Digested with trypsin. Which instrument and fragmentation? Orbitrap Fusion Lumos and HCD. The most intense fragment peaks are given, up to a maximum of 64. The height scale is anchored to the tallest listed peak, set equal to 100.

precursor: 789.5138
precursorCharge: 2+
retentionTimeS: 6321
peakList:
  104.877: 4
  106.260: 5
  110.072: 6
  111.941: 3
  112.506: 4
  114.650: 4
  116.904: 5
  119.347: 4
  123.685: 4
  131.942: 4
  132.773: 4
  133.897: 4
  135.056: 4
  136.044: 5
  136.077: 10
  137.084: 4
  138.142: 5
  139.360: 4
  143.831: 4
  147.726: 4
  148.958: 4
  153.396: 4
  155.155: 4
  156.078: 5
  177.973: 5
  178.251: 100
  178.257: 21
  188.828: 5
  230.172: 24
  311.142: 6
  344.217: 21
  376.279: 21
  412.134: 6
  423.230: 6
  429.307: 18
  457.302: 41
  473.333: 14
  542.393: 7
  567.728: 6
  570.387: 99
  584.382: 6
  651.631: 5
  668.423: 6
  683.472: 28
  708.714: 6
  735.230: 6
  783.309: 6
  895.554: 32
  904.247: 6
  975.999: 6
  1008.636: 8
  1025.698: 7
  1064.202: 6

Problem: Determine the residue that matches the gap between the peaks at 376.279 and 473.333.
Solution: Observed 97.054, residue mass 97.053, matched to proline (P).

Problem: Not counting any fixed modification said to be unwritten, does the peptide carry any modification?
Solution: Yes, this peptide has a TMT 6/10/11-plex tag on the N-terminus and a TMT 6/10/11-plex tag on K10.

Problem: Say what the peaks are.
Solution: cleaved tag (230.172), b1 (344.217), y1 (376.279), int(PDLP) (423.230), a2 (429.307), b2 (457.302), y2 (473.333), a3 (542.393), b3 (570.387), b4 (683.472), b6 (895.554), b7 (1008.636)

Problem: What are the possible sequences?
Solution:
1) [+229.1629]-NILIPDLPPK[+229.1629] - confident